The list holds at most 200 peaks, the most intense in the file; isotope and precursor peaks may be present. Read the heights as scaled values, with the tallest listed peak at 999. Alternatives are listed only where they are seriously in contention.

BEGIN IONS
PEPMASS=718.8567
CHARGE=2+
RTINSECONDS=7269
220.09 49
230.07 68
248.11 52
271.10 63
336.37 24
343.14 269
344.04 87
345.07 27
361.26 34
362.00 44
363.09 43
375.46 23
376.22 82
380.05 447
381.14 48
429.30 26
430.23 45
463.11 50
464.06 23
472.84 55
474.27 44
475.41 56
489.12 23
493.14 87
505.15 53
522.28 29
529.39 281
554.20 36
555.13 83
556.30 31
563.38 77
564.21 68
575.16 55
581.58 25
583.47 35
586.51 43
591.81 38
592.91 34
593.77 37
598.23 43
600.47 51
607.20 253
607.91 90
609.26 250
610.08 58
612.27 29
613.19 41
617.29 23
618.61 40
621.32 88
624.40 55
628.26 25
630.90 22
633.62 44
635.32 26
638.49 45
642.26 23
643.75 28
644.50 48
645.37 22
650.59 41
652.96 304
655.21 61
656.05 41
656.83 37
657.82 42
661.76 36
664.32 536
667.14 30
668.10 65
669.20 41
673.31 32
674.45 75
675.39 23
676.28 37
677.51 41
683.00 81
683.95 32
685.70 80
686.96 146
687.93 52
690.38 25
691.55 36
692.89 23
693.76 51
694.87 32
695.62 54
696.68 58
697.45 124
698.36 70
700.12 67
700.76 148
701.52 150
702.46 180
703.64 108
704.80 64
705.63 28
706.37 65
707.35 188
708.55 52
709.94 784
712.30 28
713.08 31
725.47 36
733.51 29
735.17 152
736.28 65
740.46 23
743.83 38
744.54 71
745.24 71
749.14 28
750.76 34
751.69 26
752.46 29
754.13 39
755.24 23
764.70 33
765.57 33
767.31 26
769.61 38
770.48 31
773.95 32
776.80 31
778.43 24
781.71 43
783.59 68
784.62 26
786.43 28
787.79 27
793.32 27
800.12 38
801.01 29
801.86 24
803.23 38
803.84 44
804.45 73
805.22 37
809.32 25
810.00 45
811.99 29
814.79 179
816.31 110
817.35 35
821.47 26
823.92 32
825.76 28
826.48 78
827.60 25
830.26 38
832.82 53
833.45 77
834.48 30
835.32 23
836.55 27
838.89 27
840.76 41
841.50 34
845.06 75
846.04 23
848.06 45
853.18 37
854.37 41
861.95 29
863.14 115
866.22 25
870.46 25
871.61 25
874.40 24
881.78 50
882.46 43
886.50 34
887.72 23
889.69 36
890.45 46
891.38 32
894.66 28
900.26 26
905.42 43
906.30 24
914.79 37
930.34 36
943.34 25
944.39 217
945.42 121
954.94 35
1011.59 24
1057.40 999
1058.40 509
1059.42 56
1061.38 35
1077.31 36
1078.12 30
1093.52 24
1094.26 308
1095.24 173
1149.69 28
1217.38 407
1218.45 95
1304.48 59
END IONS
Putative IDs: {"[TMT6plex]-LPDFNQIC[Carbamidomethyl]SN": "99%"}
Mods: a TMT 6/10/11-plex tag on the N-terminus and carbamidomethylation on C8; Molecular formula: C59[13C]4H98N15[15N]O20S; Share of listed intensity explained: 37%; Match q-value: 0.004; Protein match: Mitochondrial-processing peptidase subunit beta (Pmpcb, Q9CXT8); Position in protein: 474-483; Species: Mus musculus; Peptide ends: one end was not made by the enzyme; Order not fixed by the main ion series: P2-D3
Assignments: 380.05 (y3 +C[Carbamidomethyl]SN); 493.14 (y4 +I); 621.32 (y5 +Q); 735.17 (y6 +N); 1094.26 (y9 +PDF); 343.14 (b1 +[TMT6plex]-L); 555.13 (b3 +PD); 702.46 (b4 +F); 816.31 (b5 +N); 944.39 (b6 +Q); 1057.40 (b7 +I); 1217.38 (b8 +C[Carbamidomethyl]); 1304.48 (b9 +S); 709.94 (precursor-H2O(2+)); 381.14 (y3 iso1); 556.30 (b3 iso1); 703.64 (b4 iso1); 736.28 (y6 iso1); 817.35 (b5 iso1); 945.42 (b6 iso1); 1058.40 (b7 iso1); 1095.24 (y9 iso1); 1218.45 (b8 iso1)

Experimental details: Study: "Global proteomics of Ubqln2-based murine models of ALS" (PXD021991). Organisms in this study: Homo sapiens and Mus musculus. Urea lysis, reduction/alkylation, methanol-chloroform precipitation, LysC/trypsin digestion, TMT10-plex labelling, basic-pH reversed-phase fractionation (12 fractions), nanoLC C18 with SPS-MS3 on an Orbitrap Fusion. The sample: material: hippocampus; tmt channels: Ubqln2 knockout and wild type littermates mixed; method: TMT10-plex SPS-MS3, Orbitrap Fusion; fraction: 11. Digested with trypsin. The experiment used CID for fragmentation. Fragments were measured at unit resolution, so match them within 0.5 m/z.